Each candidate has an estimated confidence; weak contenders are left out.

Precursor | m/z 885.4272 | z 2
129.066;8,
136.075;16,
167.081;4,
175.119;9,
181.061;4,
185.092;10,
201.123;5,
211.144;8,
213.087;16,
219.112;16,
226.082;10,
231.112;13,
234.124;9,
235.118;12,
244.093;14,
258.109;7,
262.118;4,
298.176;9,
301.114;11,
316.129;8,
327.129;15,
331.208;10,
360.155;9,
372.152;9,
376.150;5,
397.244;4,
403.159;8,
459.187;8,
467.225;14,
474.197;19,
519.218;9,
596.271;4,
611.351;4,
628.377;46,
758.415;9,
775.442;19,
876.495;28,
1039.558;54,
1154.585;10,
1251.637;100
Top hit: AGENFPDYTFPSIVGR
Confidence in the match: 99%
Mods: none
Molecular formula: C81H116N20O25
Error: -1.2 ppm
Bond coverage: 11 of 15
Protein match: Actin-related protein 2 (ARP2, P32381)
Residues: 21-36
Protein's organism: Saccharomyces cerevisiae
Interpreted peaks: 129.066 b2 | 136.075 imm Y | 167.081 internal PS-18 | 175.119 y1 | 185.092 internal PS | 201.123 internal SI | 213.087 internal PD | 226.082 internal EN-18 | 234.124 internal NF-28 | 244.093 internal EN | 258.109 b3 | 262.118 internal NF | 298.176 internal PSI | 301.114 internal GEN | 331.208 y3 | 360.155 internal FPD | 372.152 b4 | 376.150 internal PDY | 397.244 internal PSIV | 474.197 internal NFPD | 519.218 b5 | 611.351 y6-17 | 628.377 y6 | 758.415 y7-17 | 775.442 y7 | 876.495 y8 | 1039.558 y9 | 1154.585 y10 | 1251.637 y11

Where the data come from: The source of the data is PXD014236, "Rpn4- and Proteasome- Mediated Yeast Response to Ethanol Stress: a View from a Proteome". The analysed material came from Saccharomyces cerevisiae. Cells lysed by sonication in ProteaseMAX, reduced, alkylated, trypsin digested, desalted on Oasis HLB. Nano LC C18 (120 min gradient) on Q Exactive HF, DDA top 15. Sample conditions: medium: YPD. Cleavage enzyme: trypsin. Instrument: Q Exactive HF.